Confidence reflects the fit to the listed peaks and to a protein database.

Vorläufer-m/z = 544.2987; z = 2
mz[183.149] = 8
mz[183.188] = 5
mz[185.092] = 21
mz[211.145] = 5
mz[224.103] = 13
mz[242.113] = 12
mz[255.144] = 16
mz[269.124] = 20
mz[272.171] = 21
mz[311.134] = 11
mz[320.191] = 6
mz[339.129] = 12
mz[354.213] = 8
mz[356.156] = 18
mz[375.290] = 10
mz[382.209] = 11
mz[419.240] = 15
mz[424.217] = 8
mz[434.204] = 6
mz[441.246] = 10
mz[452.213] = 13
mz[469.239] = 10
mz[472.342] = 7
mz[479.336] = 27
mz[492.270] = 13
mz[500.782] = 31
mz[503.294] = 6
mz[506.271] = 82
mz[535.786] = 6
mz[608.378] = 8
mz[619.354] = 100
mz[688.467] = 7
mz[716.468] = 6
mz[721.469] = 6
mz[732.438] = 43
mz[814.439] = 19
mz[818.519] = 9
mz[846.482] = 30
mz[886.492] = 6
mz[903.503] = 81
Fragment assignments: {"b2": 185.092, "b3-H2O": 224.103, "b3": 242.113, "y2-NH3": 255.144, "PGN internal": 269.124, "y2": 272.171, "b4-NH3": 339.129, "b4": 356.156, "PGNL internal": 382.209, "y3": 419.240, "a5": 441.246, "b5-NH3": 452.213, "b5": 469.239, "y9-NH3(2+)": 492.270, "y9(2+)": 500.782, "y4": 506.271, "p-NH3(2+)": 535.786, "y5": 619.354, "y6": 732.438, "y7": 846.482, "y8": 903.503}
Suggested sequence: SPGNLLSFPR
Est. probability: 99%
Other contenders: nothing close
Formula: C49H78N14O14
Theoretical neutral mass: 1086.5822 Da
Mass error: +0.6 ppm
Protein: Phosphatidylinositol 5-phosphate 4-kinase type-2 beta (PIP4K2B, P78356)
Position in protein: 326-335
Organism: Homo sapiens

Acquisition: The analysed material came from Homo sapiens. Conditions of this sample: strain: BT-474; material: cultured breast cancer cells; extract: phosphopeptide enrichment; fraction: 4. For these spectra the fragmentation method was HCD.